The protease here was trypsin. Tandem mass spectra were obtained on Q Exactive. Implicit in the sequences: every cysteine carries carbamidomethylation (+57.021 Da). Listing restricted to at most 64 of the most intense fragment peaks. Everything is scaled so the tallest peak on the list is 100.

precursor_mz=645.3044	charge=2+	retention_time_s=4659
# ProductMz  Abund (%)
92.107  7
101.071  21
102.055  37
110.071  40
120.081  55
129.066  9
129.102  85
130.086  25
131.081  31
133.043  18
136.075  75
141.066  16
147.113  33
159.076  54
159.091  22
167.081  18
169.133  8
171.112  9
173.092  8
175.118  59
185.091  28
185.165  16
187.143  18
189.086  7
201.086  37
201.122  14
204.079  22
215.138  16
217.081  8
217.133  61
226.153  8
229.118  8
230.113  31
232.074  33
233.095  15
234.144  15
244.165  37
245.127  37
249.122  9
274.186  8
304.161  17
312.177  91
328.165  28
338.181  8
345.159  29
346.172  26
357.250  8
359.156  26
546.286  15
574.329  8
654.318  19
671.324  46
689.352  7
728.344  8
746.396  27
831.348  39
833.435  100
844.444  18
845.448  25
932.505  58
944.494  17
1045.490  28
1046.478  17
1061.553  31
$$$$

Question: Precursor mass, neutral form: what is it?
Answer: 1288.594 Da, the result of (m/z minus 1.00728) times 2.

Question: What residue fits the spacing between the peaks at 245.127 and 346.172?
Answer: Gap of 101.045 observed, consistent with residue mass 101.048 for threonine (T).

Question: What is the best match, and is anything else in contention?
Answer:
* PFTICPFDHR [0.90]

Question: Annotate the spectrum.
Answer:
- immonium H, 110.07
- immonium F, 120.08
- immonium C(cam), 133.04
- y1, 175.12
- a2, 217.13
- b2, 245.13
- y2, 312.18
- b3-H2O, 328.17
- b3, 346.17
- y5, 671.32
- y6, 831.35
- y8, 1045.49

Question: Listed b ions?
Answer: b2 and b3.

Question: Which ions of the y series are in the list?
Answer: y1, y2, y5, y6 and y8.